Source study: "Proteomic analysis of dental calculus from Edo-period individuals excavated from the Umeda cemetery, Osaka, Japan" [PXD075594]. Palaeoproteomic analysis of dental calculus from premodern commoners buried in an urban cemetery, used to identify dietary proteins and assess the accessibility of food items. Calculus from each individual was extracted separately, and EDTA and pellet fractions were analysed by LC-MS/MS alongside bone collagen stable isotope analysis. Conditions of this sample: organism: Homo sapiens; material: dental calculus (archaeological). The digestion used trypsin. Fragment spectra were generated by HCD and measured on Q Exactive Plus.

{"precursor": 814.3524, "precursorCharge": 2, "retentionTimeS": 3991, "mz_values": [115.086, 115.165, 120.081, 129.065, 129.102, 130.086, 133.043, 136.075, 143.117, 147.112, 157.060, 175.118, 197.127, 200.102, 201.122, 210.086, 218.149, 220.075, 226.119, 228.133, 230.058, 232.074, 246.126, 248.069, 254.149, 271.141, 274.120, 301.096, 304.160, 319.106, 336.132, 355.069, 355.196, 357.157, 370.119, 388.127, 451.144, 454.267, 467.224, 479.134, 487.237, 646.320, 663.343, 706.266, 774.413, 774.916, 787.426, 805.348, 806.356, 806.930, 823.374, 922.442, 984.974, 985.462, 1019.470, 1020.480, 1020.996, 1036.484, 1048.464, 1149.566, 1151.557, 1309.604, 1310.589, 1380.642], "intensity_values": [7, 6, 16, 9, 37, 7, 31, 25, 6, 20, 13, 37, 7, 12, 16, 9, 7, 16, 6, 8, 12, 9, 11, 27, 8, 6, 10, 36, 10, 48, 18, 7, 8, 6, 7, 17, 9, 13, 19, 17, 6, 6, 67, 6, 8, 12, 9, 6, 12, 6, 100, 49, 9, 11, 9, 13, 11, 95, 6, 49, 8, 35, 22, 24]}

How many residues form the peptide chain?
13 residues.

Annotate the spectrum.
  823.374 y6
  1036.484 y8
  663.343 y5
  922.442 y7
  1149.566 y9
  319.106 b3
  175.118 y1
  301.096 b3-H2O
  1309.604 y10
  133.043 a1
  248.069 b2
  136.075 imm Y
  1380.642 y11
  467.224 y3
  479.134 b4
  220.075 a2
  230.058 b2-H2O
  246.126 internal-C[Carbamidomethyl]L-CO
  274.120 internal-C[Carbamidomethyl]L
  304.160 y2
  232.074 internal-AC[Carbamidomethyl]
  451.144 a4
  228.133 internal-LN
  197.127 internal-PV
  357.157 internal-VC[Carbamidomethyl]P
  646.320 y5-NH3
  706.266 b6

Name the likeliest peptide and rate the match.
- C[Carbamidomethyl]SAC[Carbamidomethyl]LNVC[Carbamidomethyl]PVYER, firm, 99%